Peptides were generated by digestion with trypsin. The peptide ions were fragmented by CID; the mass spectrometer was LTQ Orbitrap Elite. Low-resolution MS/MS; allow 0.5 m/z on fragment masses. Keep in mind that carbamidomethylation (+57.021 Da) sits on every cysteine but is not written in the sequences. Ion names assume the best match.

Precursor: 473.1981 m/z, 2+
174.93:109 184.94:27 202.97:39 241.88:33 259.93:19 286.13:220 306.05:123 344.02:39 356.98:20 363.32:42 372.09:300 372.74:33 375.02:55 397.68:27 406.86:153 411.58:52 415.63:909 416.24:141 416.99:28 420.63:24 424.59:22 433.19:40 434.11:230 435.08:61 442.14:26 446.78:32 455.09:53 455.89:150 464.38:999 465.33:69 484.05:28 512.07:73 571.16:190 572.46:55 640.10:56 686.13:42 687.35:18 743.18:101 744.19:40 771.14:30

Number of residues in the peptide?
Number of residues: 8.

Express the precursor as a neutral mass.
By the relation M = (m/z − 1.00728) × 2, M is 944.382 Da.

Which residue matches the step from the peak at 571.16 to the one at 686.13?
Measured gap 114.97 versus residue mass 115.03: a match to aspartate (D).

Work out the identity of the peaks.
306.05 (y2+); 434.11 (y3+); 571.16 (y4+); 286.13 (y4++); 686.13 (y5+); 743.18 (y6+); 372.09 (y6++); 415.63 (y7++); 202.97 (b2+); 259.93 (b3+); 375.02 (b4+); 512.07 (b5+); 640.10 (b6+); 771.14 (b7+); 406.86 (y7-H2O++); 184.94 (b2-H2O+); 241.88 (b3-H2O+); 356.98 (b4-H2O+); 484.05 (a5+); 174.93 (a2+ or y1+); 464.38 (prec-H2O++); 435.08 (y3+ M+1); 744.19 (y6+ M+1)

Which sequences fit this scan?
DSGDHQMR
How sure: secure, 99%

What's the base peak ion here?
Peak at m/z 464.38, assigned prec-H2O++: the whole peptide after loss of water.

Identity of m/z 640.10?
The peak at m/z 640.10 is the ion b6+, which here means the first 6 residues (DSGDHQ), charge 1+.

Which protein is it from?
MltA-interacting protein (mipA, P0A908), residues 93 to 100.

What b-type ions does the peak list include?
b2, b3, b4, b5, b6 and b7.